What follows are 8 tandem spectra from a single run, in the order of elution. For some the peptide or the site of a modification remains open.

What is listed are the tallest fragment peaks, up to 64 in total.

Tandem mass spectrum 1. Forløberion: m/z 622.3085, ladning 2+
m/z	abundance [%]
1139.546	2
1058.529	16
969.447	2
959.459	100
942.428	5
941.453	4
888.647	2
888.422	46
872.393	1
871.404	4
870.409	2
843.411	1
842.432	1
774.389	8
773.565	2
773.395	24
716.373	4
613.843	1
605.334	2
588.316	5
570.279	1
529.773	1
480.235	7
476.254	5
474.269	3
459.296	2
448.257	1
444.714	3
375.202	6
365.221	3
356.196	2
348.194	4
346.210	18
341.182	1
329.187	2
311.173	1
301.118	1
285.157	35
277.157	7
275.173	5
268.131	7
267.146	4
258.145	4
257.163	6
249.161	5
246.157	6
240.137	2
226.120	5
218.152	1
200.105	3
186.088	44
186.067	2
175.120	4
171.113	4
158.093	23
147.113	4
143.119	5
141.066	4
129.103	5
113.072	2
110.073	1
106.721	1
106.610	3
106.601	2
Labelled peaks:
y1 +R: 175.120
y2 +A: 246.157
y3 +E: 375.202
y4 +V: 474.269
y5 +N: 588.316
y6 +Q: 716.373
y7 +G: 773.395
y8 +N[Deamidated]: 888.422
y8++: 444.714
y9 +A: 959.459
y9++: 480.235
y10 +V: 1058.529
y10++: 529.773
b2 +NA: 186.088
b3 +V: 285.157
b4 +A: 356.196
y8-H2O: 870.409
y8-NH3: 871.404
y9-H2O: 941.453
y9-NH3: 942.428
b3-H2O: 267.146
b3-NH3: 268.131
a2: 158.093
a3: 257.163
internal-AV-CO: 143.119
internal-AV: 171.113
internal-N[Deamidated]GQ: 301.118
Best match: NAVAN[Deamidated]GQNVEAR (prob. 0.99)
Modified residues: deamidation on N5 | Calculated monoisotopic mass: 1242.5953 Da | Intensity explained: 76%

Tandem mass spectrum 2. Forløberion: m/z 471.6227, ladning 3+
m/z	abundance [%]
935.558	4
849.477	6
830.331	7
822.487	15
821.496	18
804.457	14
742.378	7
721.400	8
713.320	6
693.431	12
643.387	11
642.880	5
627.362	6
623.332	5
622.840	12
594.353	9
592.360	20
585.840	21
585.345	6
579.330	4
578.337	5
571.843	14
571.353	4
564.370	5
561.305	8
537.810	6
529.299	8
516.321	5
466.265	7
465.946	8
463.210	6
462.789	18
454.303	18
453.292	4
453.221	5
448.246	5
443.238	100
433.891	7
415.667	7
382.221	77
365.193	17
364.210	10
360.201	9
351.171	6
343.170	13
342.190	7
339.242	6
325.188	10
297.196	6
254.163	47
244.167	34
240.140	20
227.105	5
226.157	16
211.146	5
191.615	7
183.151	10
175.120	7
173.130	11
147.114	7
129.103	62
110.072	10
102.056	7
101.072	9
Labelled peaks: none made
Best match: none found

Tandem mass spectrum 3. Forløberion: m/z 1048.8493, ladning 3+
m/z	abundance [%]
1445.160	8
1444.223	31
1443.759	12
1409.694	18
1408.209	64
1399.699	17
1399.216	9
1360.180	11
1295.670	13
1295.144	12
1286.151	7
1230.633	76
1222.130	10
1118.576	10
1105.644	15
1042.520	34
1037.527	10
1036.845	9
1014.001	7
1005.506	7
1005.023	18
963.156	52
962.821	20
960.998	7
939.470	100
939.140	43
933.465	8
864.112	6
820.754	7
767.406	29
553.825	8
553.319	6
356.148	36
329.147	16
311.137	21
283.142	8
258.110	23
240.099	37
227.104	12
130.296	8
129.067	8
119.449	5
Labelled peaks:
y7: 767.406
y10 +PLK: 1105.644
y10++: 553.319
y17++: 960.998
y22++: 1230.633
y23++ +E: 1295.144
y25++ +PE: 1408.209
y25+++: 939.140
y26+++ +A: 962.821
y27+++ +Q: 1005.506
b2 +EQ: 258.110
b3 +A: 329.147
y22-NH3++: 1222.130
y23-H2O++: 1286.151
y25-H2O++: 1399.216
y25-NH3++: 1399.699
b2-H2O: 240.099
b3-H2O: 311.137
parent-H2O+++: 1042.520
internal-PE: 227.104
internal-PEE: 356.148
y10++ iso1: 553.825
y25+++ iso1: 939.470
y26+++ iso1: 963.156
Best match: EQAPEEPQNLSTNRDEAEPLKPVHTGEK selected as M+1 (prob. 0.85)
Modified residues: none | Calculated monoisotopic mass: 3142.5167 Da | Intensity explained: 77%

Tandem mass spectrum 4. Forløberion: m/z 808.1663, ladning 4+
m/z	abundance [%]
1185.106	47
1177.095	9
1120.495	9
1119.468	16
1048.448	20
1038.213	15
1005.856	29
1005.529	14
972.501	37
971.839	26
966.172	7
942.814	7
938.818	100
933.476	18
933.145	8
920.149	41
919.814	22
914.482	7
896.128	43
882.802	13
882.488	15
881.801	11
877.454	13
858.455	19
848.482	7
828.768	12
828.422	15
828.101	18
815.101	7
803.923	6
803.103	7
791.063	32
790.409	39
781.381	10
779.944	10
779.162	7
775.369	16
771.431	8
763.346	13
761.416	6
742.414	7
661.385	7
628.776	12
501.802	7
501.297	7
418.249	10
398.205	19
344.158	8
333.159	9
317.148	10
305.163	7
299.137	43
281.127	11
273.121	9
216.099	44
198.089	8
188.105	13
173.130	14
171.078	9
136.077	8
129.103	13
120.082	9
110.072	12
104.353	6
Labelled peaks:
y6: 763.346
y9 +NGN: 1048.448
y10 +A: 1119.468
y11++ +H: 628.776
y22++: 1185.106
y22+++: 790.409
y23+++ +L: 828.101
y25+++ +GF: 896.128
y26+++ +A: 919.814
y27+++ +G: 938.818
y28+++ +V: 971.839
y29+++ +T: 1005.529
b2 +NT: 216.099
b3 +T: 317.148
y3-NH3: 344.158
b2-H2O: 198.089
b3-H2O: 299.137
b4-H2O: 398.205
a2: 188.105
parent-NH3++++: 803.923
internal-GAGF: 333.159
imm. H: 110.072
imm. F: 120.082
y26+++ iso1: 920.149
y29+++ iso1: 1005.856
Best match: NTTVGAGFLPAHLRPIAGSLHANGNPW[Dioxidation]SGER (prob. 0.35)

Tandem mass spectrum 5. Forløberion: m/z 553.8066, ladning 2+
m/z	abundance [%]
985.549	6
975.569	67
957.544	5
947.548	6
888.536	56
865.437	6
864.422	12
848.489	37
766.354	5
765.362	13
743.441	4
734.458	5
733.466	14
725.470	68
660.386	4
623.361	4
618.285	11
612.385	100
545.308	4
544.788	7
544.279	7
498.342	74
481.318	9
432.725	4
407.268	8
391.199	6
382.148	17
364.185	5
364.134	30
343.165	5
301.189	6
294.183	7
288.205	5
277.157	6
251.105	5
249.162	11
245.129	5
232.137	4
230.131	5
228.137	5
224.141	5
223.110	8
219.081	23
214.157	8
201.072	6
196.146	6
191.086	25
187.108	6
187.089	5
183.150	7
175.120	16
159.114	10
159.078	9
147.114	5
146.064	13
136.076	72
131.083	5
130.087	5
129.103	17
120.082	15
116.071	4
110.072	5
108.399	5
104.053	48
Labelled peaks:
y1 +R: 175.120
y2 +L: 288.205
y4 +PL: 498.342
y5 +N: 612.385
y6 +L: 725.470
y7 +Y: 888.536
y8 +S: 975.569
b2 +MS: 219.081
b3 +Y: 382.148
y4-NH3: 481.318
b2-H2O: 201.072
b3-H2O: 364.134
a2: 191.086
internal-SY-CO: 223.110
internal-LN: 228.137
internal-YL-CO: 249.162
internal-SY: 251.105
internal-YL: 277.157
internal-YLN: 391.199
imm. M: 104.053
imm. Y: 136.076
Best match: MSYLNPLLR (prob. 0.99)
Modified residues: none | Calculated monoisotopic mass: 1105.5954 Da | Intensity explained: 66%

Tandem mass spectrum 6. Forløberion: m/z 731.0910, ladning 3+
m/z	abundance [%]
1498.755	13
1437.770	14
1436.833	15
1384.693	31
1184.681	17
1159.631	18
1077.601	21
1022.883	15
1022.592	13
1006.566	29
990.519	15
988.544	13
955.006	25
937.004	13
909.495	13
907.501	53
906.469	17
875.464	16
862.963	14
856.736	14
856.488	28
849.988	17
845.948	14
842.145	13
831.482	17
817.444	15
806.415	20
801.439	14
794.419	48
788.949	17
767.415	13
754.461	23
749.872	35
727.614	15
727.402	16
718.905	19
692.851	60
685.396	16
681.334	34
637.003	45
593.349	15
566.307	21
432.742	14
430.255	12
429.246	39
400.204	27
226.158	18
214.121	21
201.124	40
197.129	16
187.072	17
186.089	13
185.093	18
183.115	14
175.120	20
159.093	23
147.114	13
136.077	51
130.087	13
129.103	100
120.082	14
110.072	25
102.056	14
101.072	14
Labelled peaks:
y1 +K: 147.114
y4 +PQG: 429.246
y5 +H: 566.307
y6 +D: 681.334
y7 +I: 794.419
y8 +L: 907.501
y9 +V: 1006.566
y10 +A: 1077.601
y13++ +PVY: 718.905
b2 +VN: 214.121
b3 +W: 400.204
b6 +IKI: 754.461
b10: 1184.681
b18++: 1022.592
y1-H2O: 129.103
y1-NH3: 130.087
y9-H2O: 988.544
imm. Q: 101.072
imm. H: 110.072
imm. Y: 136.077
imm. W: 159.093
Best match: VNWIKIPVYAVLIDHPQGK selected as M+1 (prob. 0.99)
Modified residues: none | Calculated monoisotopic mass: 2189.2361 Da | Intensity explained: 43%

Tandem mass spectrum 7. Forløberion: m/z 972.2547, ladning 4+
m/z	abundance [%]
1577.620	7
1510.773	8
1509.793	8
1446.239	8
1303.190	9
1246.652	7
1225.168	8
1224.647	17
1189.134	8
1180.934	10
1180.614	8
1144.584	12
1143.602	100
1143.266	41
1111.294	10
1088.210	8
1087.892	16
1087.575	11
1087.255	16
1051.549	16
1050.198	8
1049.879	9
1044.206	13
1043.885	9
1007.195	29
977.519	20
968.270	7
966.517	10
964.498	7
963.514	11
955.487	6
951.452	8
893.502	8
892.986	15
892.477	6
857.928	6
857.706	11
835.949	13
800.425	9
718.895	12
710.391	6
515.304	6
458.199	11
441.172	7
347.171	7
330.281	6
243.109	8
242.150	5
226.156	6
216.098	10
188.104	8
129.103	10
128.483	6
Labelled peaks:
y4: 515.304
y19++: 1051.549
y21++ +QF: 1189.134
y22++ +D: 1246.652
y23++ +L: 1303.190
y26++ +SQA: 1446.239
y26+++: 964.498
y28+++ +GA: 1007.195
y29+++ +Q: 1049.879
y30+++ +L: 1087.575
y32+++ +PA: 1143.602
b2 +NT: 216.098
b4 +NQ: 458.199
y21-NH3++: 1180.614
b4-NH3: 441.172
a2: 188.104
Best match: NTNQPALQGASQALDQFKYEIAN[Deamidated]QLGVQLGGDRPSR (prob. 0.30); NTNQPALQGASQALDQFKYEIANQLGVQ[Deamidated]LGGDRPSR (prob. 0.20); NTNQPALQGASQALDQFKYEIANQ[Deamidated]LGVQLGGDRPSR (prob. 0.20)
These differ only in where the modification sits.

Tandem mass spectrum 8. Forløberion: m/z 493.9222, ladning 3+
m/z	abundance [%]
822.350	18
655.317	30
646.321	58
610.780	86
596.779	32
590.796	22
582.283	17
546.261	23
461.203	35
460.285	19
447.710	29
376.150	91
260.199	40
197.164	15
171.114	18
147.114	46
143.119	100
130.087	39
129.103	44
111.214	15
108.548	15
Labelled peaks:
y1 +K: 147.114
y2 +L: 260.199
y4 +AE: 460.285
y11++: 590.796
y12++ +E: 655.317
b2 +GI: 171.114
b8: 822.350
y1-H2O: 129.103
y1-NH3: 130.087
y11-NH3++: 582.283
y12-H2O++: 646.321
a2: 143.119
Best match: GIEQAVDAVVAELK + a potassium ion in place of a proton (+37.956 Da) (site open) (prob. 0.40)

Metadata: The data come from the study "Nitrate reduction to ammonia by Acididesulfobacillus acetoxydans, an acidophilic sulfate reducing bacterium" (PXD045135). The biological material was derived from Acididesulfobacillus acetoxydans. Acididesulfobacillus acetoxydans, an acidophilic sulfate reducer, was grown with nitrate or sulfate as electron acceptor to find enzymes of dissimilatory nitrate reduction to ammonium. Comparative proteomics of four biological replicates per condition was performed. Sample details: strain: DSM 29876; material: cells; medium: anoxic basal medium with glycerol and yeast extract; time: mid-exponential phase; treatment: sulfate as electron acceptor (20 mM sulfate). The proteins had been digested by trypsin. The peptide ions were fragmented by HCD; the mass spectrometer was Orbitrap Exploris 480.